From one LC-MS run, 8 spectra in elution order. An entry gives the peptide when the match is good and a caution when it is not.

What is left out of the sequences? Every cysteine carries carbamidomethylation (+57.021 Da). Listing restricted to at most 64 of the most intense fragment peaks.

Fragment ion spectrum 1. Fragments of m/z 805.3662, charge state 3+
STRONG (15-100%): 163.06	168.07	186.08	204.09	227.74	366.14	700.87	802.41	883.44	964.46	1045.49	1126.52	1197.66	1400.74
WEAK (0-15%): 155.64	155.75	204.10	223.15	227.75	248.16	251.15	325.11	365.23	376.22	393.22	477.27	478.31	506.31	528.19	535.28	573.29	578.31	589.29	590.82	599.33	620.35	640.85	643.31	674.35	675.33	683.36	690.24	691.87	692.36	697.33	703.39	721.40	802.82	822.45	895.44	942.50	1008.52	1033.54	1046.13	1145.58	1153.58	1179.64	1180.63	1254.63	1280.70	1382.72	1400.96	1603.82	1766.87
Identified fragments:
mz,ion
248.16,y2 +TK
376.22,y3 +Q
477.27,y4 +T
578.31,y5 +T
692.36,y6 +N
942.50,y8 +HI
393.22,b4
506.31,b5 +I
620.35,b6 +N
721.40,b7 +T
822.45,b8 +T
674.35,y6-18
675.33,y6-17
703.39,b7-18
1033.54,b10-18
365.23,a4
478.31,a5
168.07,HexNAc-2H2O
186.08,HexNAc-H2O
204.09,HexNAc
366.14,HexHexNAc
528.19,Hex2HexNAc
535.28,Y2^3+
589.29,Y3^3+
599.33,Y0^2+
643.31,Y4^3+
697.33,Y5^3+
700.87,Y1^2+
802.41,Y2^2+
883.44,Y3^2+
964.46,Y4^2+
1045.49,Y5^2+
1197.66,Y0
1400.74,Y1
1603.82,Y2
223.15,internal HI-28
251.15,internal HI
ID: VGVHIN(HexNAc2Hex5)TTQTK (fairly high, 90%)
Mods: an N-glycan of composition HexNAc2Hex5 on N6
Molecular formula: C97H164N18O52
Error: +1.1 ppm
Share of listed intensity explained: 80%

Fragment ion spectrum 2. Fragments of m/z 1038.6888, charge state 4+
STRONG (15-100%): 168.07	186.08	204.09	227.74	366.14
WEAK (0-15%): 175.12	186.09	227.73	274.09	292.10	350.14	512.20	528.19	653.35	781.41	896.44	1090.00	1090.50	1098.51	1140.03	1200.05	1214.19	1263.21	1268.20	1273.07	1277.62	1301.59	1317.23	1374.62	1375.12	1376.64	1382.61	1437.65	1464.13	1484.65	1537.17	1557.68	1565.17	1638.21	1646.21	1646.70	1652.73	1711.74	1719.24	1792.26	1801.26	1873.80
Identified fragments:
mz,ion
175.12,y1 +R
653.35,y5
781.41,y6 +Q
896.44,y7 +D
1277.62,y10 +PFH
1437.65,y11 +C
1652.73,y13 +TN
1873.80,b16-17
168.07,HexNAc-2H2O
186.08,HexNAc-H2O
204.09,HexNAc
366.14,HexHexNAc
512.20,HexHexNAcFuc
528.19,Hex2HexNAc
1098.51,Y0^2+
1200.05,Y1^2+
1273.07,Y1+Fuc^2+
1301.59,Y2^2+
1374.62,Y2+Fuc^2+
1382.61,Y3^2+
1375.12,Y2+Fuc^2+ 13C
ID: SQTNLTNCPFHDQPHLMR plus an N-glycan near 1956 Da; its composition is open (fairly high, 90%)

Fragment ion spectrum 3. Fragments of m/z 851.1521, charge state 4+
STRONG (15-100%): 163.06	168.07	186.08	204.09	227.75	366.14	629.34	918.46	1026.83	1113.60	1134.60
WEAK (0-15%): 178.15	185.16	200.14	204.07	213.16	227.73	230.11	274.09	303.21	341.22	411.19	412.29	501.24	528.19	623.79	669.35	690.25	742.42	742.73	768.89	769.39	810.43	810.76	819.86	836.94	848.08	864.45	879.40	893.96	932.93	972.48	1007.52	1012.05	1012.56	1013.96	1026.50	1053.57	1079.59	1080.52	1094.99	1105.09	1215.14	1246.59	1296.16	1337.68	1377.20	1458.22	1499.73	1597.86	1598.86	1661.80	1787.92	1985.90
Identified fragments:
mz,ion
303.21,y2 +RK
629.34,y5 +PND
742.42,y6 +I
213.16,b2 +LV
341.22,b3 +Q
185.16,a2
168.07,HexNAc-2H2O
186.08,HexNAc-H2O
204.09,HexNAc
366.14,HexHexNAc
528.19,Hex2HexNAc
742.73,Y1^3+
810.43,Y2^3+
864.45,Y3^3+
918.46,Y4^3+
972.48,Y5^3+
1012.05,Y0^2+
1113.60,Y1^2+
1215.14,Y2^2+
1296.16,Y3^2+
1377.20,Y4^2+
1458.22,Y5^2+
810.76,Y2^3+ 13C
1012.56,Y0^2+ 13C
ID: LVQVGIYN(HexNAc2Hex6)GTHVIPNDRK (fairly high, 90%)
Mods: an N-glycan of composition HexNAc2Hex6 on N8
Molecular formula: C142H233N29O66
Error: +0.7 ppm
Share of listed intensity explained: 54%

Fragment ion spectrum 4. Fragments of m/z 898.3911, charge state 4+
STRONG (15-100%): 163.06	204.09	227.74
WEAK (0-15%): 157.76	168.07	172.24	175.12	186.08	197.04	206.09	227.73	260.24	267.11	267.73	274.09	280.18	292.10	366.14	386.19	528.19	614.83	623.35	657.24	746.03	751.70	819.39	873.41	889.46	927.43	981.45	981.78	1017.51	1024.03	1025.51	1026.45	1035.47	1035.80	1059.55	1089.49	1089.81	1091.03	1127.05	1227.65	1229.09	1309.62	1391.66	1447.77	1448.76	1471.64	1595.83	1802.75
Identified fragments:
mz,ion
175.12,y1 +R
623.35,y5
889.46,y7 +HE
1017.51,y8 +Q
1227.65,y10 +PI
267.11,b2 +HE
168.07,HexNAc-2H2O
186.08,HexNAc-H2O
204.09,HexNAc
366.14,HexHexNAc
528.19,Hex2HexNAc
751.70,Y1^3+
819.39,Y2^3+
873.41,Y3^3+
927.43,Y4^3+
981.45,Y5^3+
1025.51,Y0^2+
1127.05,Y1^2+
1309.62,Y3^2+
981.78,Y5^3+ 13C
ID: HENNTNLPIQHEFSLTR plus an N-glycan near 1541 Da; its composition is open (fairly high, 90%)

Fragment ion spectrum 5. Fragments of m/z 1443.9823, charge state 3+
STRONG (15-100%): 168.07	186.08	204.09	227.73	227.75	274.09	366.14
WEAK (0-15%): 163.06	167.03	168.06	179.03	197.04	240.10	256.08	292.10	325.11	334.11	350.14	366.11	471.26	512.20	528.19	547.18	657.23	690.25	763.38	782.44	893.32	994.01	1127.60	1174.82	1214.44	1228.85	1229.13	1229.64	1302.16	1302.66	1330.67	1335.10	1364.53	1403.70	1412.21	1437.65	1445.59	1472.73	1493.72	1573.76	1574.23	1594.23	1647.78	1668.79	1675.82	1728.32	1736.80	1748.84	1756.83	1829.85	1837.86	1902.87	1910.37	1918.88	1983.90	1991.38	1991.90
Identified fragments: none
ID: unknown

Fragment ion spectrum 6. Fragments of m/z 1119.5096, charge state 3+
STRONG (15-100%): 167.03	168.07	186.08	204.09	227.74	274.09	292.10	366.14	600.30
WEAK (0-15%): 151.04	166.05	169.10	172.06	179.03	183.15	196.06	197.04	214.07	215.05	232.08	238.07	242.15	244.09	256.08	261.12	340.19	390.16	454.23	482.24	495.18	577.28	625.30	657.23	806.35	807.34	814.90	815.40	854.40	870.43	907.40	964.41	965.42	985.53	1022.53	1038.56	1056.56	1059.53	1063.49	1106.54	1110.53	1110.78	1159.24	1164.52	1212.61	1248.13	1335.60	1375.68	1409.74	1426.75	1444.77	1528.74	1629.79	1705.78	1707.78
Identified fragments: none
ID: no reliable match

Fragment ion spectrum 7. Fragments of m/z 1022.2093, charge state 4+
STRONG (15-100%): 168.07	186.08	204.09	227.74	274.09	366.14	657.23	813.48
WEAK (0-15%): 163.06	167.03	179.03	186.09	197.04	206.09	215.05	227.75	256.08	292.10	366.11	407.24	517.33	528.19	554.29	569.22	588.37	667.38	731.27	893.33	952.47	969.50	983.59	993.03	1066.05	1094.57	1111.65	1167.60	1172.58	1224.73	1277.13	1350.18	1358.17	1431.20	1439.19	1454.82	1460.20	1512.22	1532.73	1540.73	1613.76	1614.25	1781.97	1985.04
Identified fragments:
mz,ion
517.33,y5
588.37,y6 +A
813.48,y9 +PGA
407.24,y9^2+
983.59,y11 +GI
1111.65,y12 +Q
1224.73,y13 +I
1454.82,y15 +TE
969.50,b9
952.47,b9-17
168.07,HexNAc-2H2O
186.08,HexNAc-H2O
204.09,HexNAc
274.09,NeuAc-H2O
292.10,NeuAc
366.14,HexHexNAc
528.19,Hex2HexNAc
657.23,HexHexNAcNeuAc
993.03,Y1^2+
1066.05,Y1+Fuc^2+
1094.57,Y2^2+
1167.60,Y2+Fuc^2+
1781.97,Y0
1985.04,Y1
186.09,internal QG
ID: NN(HexNAc6Hex4Fuc1NeuAc1)VTEIQGIPGAASGLIK (fairly high, 90%)
Mods: an N-glycan of composition HexNAc6Hex4Fuc1NeuAc1 on N2
Molecular formula: C166H277N29O88
Error: -0.3 ppm
Share of listed intensity explained: 78%

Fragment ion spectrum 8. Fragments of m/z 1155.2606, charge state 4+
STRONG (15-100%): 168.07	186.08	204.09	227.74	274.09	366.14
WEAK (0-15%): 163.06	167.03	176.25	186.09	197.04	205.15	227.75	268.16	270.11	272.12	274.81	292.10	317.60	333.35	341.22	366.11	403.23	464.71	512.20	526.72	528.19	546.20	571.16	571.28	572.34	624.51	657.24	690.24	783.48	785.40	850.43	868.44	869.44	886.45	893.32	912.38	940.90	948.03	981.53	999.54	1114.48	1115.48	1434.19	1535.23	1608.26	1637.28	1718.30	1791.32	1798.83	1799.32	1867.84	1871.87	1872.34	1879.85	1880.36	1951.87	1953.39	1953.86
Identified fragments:
mz,ion
403.23,y4
1114.48,y10
1867.84,y18
272.12,b3 +AEA
571.28,b6 +LGE
785.40,b8 +TL
886.45,b9 +T
999.54,b10 +L
868.44,b9-18
981.53,b10-18
168.07,HexNAc-2H2O
186.08,HexNAc-H2O
204.09,HexNAc
274.09,NeuAc-H2O
292.10,NeuAc
366.14,HexHexNAc
528.19,Hex2HexNAc
657.24,HexHexNAcNeuAc
1535.23,Y1^2+
1798.83,Y4^2+
1879.85,Y5^2+
186.09,internal AN
268.16,internal LPG
1799.32,Y4^2+ 13C
1880.36,Y5^2+ 13C
ID: AEALGETLTLPGLVSADNGTYTCEAANK with an N-glycan of about 1752 Da, composition not settled (fairly high, 90%)

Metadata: The digesting enzyme was trypsin. For these spectra the fragmentation method was HCD.